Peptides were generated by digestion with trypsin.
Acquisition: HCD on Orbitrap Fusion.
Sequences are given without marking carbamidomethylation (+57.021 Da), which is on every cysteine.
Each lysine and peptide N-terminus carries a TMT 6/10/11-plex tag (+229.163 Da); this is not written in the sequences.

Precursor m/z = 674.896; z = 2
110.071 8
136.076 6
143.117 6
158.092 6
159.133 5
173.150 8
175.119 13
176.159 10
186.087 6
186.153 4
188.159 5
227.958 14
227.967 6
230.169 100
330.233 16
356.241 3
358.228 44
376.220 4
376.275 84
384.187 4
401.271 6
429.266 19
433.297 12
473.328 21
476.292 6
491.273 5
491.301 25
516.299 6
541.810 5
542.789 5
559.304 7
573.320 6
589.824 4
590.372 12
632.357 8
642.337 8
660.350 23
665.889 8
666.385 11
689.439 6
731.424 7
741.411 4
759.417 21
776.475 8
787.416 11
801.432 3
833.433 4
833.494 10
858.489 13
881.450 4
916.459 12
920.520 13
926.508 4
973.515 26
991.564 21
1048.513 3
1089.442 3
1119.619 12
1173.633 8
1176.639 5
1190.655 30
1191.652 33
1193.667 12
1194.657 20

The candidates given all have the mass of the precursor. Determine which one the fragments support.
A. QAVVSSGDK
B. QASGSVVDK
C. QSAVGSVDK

B fits best. Compare the matched b and y ions: 8 for A, 16 for B and 10 for C.

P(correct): 0.99
Assignments: 376.275: y1 +K | 491.301: y2 +D | 590.372: y3 +V | 689.439: y4 +V | 776.475: y5 +S | 833.494: y6 +G | 920.520: y7 +S | 991.564: y8 +A | 358.228: b1 +Q | 429.266: b2 +A | 516.299: b3 +S | 573.320: b4 +G | 660.350: b5 +S | 759.417: b6 +V | 858.489: b7 +V | 973.515: b8 +D | 642.337: b5-H2O | 741.411: b6-H2O | 330.233: a1 | 401.271: a2 | 632.357: a5 | 731.424: a6 | 665.889: prec-H2O 2+ | 666.385: prec-NH3 2+ | 230.169: tag ion